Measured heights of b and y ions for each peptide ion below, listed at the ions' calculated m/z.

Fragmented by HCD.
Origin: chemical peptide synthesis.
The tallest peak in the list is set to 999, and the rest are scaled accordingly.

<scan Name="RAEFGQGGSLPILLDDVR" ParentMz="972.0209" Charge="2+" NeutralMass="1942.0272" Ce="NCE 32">
<mz>274.187 1669.854 389.214 175.119 1554.828 1003.496 1213.632 940.546 1439.785 1439.801 357.188 1254.705 890.411 1586.854 550.778 1326.716 1786.933 504.241 689.337 1768.923 730.409 617.325 607.320 561.278 1197.684 663.862 746.358 1382.764 803.379 1140.662 502.251 228.146</mz>
<relInt>999 528 215 159 156 118 69 64 57 57 50 42 37 36 32 31 31 30 19 18 16 16 16 14 13 10 10 9 9 9 7 7</relInt>
<label>"y2" "b16" "y3" "y1" "b15" "b10" "b12" "y8" "y14" "b14" "b3" "y12" "b9" "y15" "b11++" "b13" "y17" "y4" "b6" "b17" "y6" "y5" "b12++" "b5" "y11" "b13++" "b7" "y13" "b8" "y10" "b10++" "b2"</label>
</scan>

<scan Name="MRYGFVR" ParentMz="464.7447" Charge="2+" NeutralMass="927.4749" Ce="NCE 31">
<mz>641.341 175.119 655.302 754.370 478.277 288.149 399.224 508.234 274.187 421.256 328.155 451.212 321.174 377.689 797.442</mz>
<relInt>999 850 591 383 306 179 118 71 51 42 24 21 11 9 6</relInt>
<label>"y5" "y1" "b5" "b6" "y4" "b2" "y6++" "b4" "y2" "y3" "b5++" "b3" "y5++" "b6++" "y6"</label>
</scan>

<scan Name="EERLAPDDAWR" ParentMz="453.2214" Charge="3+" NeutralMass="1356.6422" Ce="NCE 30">
<mz>662.289 380.175 547.262 599.315 432.235 759.342 361.198 175.119 528.278 415.194 550.286 811.394 614.807 926.421 348.687 300.161 264.642 216.621 274.135 830.379 415.693</mz>
<relInt>999 873 862 843 665 665 432 244 243 231 86 65 61 55 26 23 21 20 11 8 7</relInt>
<label>"y5" "y6++" "y4" "b5" "y3" "y6" "y2" "y1" "b4" "b3" "y9++" "b7" "y10++" "b8" "b6++" "b5++" "b4++" "y3++" "y4++" "y7" "y7++"</label>
</scan>

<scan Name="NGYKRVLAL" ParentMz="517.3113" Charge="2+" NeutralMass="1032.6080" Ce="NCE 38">
<mz>699.488 132.102 203.139 571.393 172.072 460.290 862.551 919.572 619.331 335.135 902.521 831.484 718.399 310.169 431.779 416.245 359.703 451.764 350.247</mz>
<relInt>999 518 484 463 458 448 445 424 186 150 143 139 124 105 104 94 61 46 31</relInt>
<label>"y6" "y1" "y2" "y5" "b2" "y8++" "y7" "y8" "b5" "b3" "b8" "b7" "b6" "b5++" "y7++" "b7++" "b6++" "b8++" "y6++"</label>
</scan>

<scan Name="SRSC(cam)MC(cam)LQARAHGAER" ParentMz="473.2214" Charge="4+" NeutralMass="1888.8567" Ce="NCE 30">
<mz>498.260 554.802 634.817 434.231 491.203 622.244 432.220 782.274 175.119 661.300 391.641 700.338 332.509 423.547 370.204 895.358 569.279 640.316 285.143 304.162</mz>
<relInt>999 833 487 405 377 316 205 175 154 75 63 60 55 33 29 24 22 21 17 16</relInt>
<label>"y9++" "y10++" "y11++" "y8++" "b4" "b5" "y4" "b6" "y1" "b11++" "b6++" "y12++" "y9+++" "y11+++" "y10+++" "b7" "y5" "y6" "y5++" "y2"</label>
</scan>

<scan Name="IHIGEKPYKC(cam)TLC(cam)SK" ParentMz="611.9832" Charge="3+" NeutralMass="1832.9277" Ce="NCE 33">
<mz>251.150 792.400 735.858 1156.549 364.234 768.338 147.113 642.826 578.778 234.145 394.175 608.307 1059.496 507.260</mz>
<relInt>999 746 453 374 223 191 170 162 115 110 78 68 63 45</relInt>
<label>"b2" "y13++" "y12++" "y9" "b3" "y6" "y1" "y10++" "y9++" "y2" "y3" "y5" "y8" "y4"</label>
</scan>

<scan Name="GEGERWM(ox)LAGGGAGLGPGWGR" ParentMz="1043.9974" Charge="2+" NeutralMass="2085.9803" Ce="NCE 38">
<mz>1041.522 1112.560 529.237 1225.644 175.119 629.315 572.294 187.071 984.501 799.421 232.140 418.220 927.480 870.458 244.093 742.399 373.135 715.316 673.301 950.965 475.241</mz>
<relInt>999 936 633 599 598 522 498 316 312 274 209 177 167 164 144 138 125 75 72 65 64</relInt>
<label>"y12" "y13" "b5" "y14" "y1" "y6" "y5" "b2" "y11" "y8" "y2" "y3" "y10" "y9" "b3" "y7" "b4" "b6" "b14++" "y19++" "y4"</label>
</scan>

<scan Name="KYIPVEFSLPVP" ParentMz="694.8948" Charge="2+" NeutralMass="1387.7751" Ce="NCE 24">
<mz>1273.719 1077.598 116.071 405.250 312.192 587.829 215.139 964.514 1174.651</mz>
<relInt>999 852 734 256 247 192 143 137 118</relInt>
<label>"b11" "b9" "y1" "b3" "y3" "b10++" "y2" "b8" "b10"</label>
</scan>

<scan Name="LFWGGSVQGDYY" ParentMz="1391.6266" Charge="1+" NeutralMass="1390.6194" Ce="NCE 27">
<mz>645.251 1131.474 875.441 1047.489 747.382 648.314 504.261 744.320 945.395 1210.553 932.462 561.282 447.239 261.160 888.373 831.352 345.145</mz>
<relInt>999 825 577 475 425 410 333 329 305 305 289 210 194 141 126 122 95</relInt>
<label>"y5" "y10" "b8" "b10" "b7" "b6" "b4" "y6" "y9" "b11" "b9" "b5" "b3" "b2" "y8" "y7" "y2"</label>
</scan>

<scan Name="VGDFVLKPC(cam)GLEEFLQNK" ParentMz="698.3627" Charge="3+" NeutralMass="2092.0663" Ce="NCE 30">
<mz>272.124 667.824 419.193 1334.641 788.414 157.097 731.872 261.156 837.948 997.506 907.452 649.367 778.409 911.482 389.214 502.298 518.261 968.995 1077.557 147.113 631.345 722.861 1073.545 325.187 1237.588 1462.736 1186.629 1020.536 1315.672</mz>
<relInt>999 730 691 689 467 456 425 388 324 319 298 292 254 231 220 210 199 191 106 99 83 58 55 37 36 33 32 31 27</relInt>
<label>"b3" "y11++" "b4" "y11" "y13++" "b2" "y12++" "y2" "y14++" "y17++" "y7" "y5" "y6" "y15++" "y3" "y4" "b5" "y16++" "y9" "y1" "b6" "b13++" "b10" "y5++" "y10" "y12" "b11" "y8" "b12"</label>
</scan>